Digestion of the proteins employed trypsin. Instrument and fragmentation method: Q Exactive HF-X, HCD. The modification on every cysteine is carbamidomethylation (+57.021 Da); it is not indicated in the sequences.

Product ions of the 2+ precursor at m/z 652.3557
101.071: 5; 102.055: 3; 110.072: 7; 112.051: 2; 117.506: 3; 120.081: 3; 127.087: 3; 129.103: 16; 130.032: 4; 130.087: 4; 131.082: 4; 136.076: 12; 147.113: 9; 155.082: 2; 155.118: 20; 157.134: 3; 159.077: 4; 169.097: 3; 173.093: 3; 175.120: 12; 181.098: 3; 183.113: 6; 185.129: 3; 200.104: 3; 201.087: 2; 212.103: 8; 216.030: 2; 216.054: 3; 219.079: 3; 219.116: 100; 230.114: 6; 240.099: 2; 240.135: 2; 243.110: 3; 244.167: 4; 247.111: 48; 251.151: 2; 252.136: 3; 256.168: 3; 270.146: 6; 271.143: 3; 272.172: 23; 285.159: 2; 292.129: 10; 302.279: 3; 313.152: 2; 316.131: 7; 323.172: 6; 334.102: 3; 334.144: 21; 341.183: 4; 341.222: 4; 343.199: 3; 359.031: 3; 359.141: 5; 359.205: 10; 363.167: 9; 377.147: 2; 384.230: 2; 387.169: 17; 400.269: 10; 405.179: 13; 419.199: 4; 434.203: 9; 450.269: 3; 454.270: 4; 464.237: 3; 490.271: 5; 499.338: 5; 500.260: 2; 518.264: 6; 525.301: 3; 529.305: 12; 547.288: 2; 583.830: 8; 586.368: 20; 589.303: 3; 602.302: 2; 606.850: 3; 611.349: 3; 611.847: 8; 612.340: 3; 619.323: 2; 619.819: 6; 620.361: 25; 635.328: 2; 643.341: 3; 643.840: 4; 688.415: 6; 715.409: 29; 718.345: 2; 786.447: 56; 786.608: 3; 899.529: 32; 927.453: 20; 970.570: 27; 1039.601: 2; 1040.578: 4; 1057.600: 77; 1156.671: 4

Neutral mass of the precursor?
1302.697 Da, the result of (m/z minus 1.00728) times 2.

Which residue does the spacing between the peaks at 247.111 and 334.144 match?
Measured gap 87.033 versus residue mass 87.032: a match to serine (S).

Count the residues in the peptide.
12 residues long.

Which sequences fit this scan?
* M[Oxidation]VSALAESVKPR, near certain

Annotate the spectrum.
175.120 y1 | 272.172 y2 | 400.269 y3 | 499.338 y4 | 586.368 y5 | 715.409 y6 | 786.447 y7 | 899.529 y8 | 450.269 y8++ | 970.570 y9 | 1057.600 y10 | 529.305 y10++ | 1156.671 y11 | 247.111 b2 | 334.144 b3 | 405.179 b4 | 518.264 b5 | 589.303 b6 | 718.345 b7 | 1039.601 y10-H2O | 1040.578 y10-NH3 | 183.113 b2-CH4SO | 270.146 b3-CH4SO | 316.131 b3-H2O | 341.183 b4-CH4SO | 387.169 b4-H2O | 500.260 b5-H2O | 525.301 b6-CH4SO | 219.116 a2 | 490.271 a5 | 620.361 prec-CH4SO++ | 643.840 prec-NH3++ | 131.082 int(SA-CO) | 157.134 int(AL-CO) | 159.077 int(SA) | 173.093 int(AE-CO) | 185.129 int(AL) | 201.087 int(AE) | 256.168 int(ALA) | 343.199 int(SALA) | 102.055 imm E

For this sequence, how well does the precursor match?
Error +0.2 ppm vs. calculated m/z 652.3556.